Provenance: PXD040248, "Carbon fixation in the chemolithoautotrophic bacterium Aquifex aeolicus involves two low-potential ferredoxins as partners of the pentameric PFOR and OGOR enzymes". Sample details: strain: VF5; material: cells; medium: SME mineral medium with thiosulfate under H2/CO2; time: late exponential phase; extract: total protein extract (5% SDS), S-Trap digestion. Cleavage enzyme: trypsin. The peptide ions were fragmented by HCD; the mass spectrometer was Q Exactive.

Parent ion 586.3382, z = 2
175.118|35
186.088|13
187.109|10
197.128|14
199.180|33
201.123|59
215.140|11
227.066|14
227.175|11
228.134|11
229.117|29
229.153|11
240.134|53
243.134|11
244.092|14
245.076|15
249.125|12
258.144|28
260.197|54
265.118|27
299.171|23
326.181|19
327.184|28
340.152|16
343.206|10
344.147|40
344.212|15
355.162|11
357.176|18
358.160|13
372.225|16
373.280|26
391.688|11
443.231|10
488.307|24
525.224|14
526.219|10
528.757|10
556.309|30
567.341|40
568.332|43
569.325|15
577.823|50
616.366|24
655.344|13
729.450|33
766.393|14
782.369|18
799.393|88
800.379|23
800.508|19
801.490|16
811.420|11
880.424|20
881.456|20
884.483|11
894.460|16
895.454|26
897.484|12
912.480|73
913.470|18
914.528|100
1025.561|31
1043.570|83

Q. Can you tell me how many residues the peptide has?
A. A total of 10 residues.

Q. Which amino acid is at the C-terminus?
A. K (lysine).

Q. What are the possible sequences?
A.
  KENALQDLIK, probability 0.99

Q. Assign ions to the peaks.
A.
260.197,y2
373.280,y3
488.307,y4
616.366,y5
729.450,y6
914.528,y8
1043.570,y9
258.144,b2
556.309,b5
799.393,b7
912.480,b8
1025.561,b9
240.134,b2-H2O
355.162,b3-NH3
782.369,b7-NH3
391.688,b7-NH3(2+)
894.460,b8-H2O
895.454,b8-NH3
884.483,a8
577.823,prec-NH3(2+)
186.088,NA internal
199.180,LI-CO internal
201.123,DL-CO internal
227.175,LI internal
229.117,DL internal
244.092,EN internal
299.171,NAL internal
357.176,LQD internal

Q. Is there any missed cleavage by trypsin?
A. 1 left uncut: after K1.

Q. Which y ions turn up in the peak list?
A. y2, y3, y4, y5, y6, y8 and y9.